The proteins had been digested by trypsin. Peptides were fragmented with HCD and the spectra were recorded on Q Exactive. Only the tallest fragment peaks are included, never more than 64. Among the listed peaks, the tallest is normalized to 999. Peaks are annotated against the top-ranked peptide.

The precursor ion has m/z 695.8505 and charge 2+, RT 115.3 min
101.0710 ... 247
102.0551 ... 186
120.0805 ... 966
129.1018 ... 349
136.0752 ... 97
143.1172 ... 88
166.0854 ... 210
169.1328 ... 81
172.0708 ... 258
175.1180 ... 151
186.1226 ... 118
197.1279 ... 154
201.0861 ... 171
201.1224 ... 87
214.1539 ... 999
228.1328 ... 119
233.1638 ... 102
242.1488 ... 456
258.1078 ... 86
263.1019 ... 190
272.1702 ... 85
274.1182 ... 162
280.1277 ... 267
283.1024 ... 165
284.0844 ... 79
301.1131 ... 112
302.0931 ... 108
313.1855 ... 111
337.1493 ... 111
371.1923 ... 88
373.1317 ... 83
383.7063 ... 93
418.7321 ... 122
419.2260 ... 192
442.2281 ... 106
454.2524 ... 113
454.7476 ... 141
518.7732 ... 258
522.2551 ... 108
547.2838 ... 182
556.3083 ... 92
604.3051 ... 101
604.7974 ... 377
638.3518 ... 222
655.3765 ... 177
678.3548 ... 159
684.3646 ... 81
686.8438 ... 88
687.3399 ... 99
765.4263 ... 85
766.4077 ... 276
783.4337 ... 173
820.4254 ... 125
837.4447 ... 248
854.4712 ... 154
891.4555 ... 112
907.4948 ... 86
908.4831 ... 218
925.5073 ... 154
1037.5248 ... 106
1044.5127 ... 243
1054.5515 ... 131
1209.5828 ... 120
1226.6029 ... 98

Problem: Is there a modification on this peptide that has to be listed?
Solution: Yes. Modification list: carbamidomethylation on K4.

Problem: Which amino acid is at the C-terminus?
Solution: Phenylalanine, i.e. F.

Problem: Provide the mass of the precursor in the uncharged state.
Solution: M = (m/z − 1.00728) × 2 = 1389.686 Da.

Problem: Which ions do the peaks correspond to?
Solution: y1 +F = 166.09, y2 +N = 280.13, y3 +G = 337.15, b2 +QI = 242.15, b3 +E = 371.19, b4 +K[Carbamidomethyl] = 556.31, b5 +V = 655.38, b6 +Q = 783.43, b7 +A = 854.47, b8 +A = 925.51, b9 +E = 1054.55, y2-NH3 = 263.10, b5-NH3 = 638.35, b6-H2O = 765.43, b6-NH3 = 766.41, b6-NH3^2 = 383.71, b7-NH3 = 837.44, b7-H2O^2 = 418.73, b7-NH3^2 = 419.23, b8-H2O = 907.49, b8-NH3 = 908.48, b8-H2O^2 = 454.25, b8-NH3^2 = 454.75, b9-NH3 = 1037.52, b9-H2O^2 = 518.77, b10-H2O^2 = 547.28, b11-H2O^2 = 604.31, b11-NH3^2 = 604.80, a1 = 101.07, a2 = 214.15, p-H2O^2 = 686.84, p-NH3^2 = 687.34, internal GN = 172.07, internal AE = 201.09, internal VQ = 228.13, internal AEG = 258.11, internal EGN-H2O = 283.10, internal EGN = 301.11, immonium E = 102.06, immonium F = 120.08

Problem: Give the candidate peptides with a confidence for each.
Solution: QIEK[Carbamidomethyl]VQAAEGNF
How sure: fairly confident

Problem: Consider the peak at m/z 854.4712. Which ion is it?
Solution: mz=854.4712; ion=b7; description=the first 7 residues (QIEKVQA), charge 1+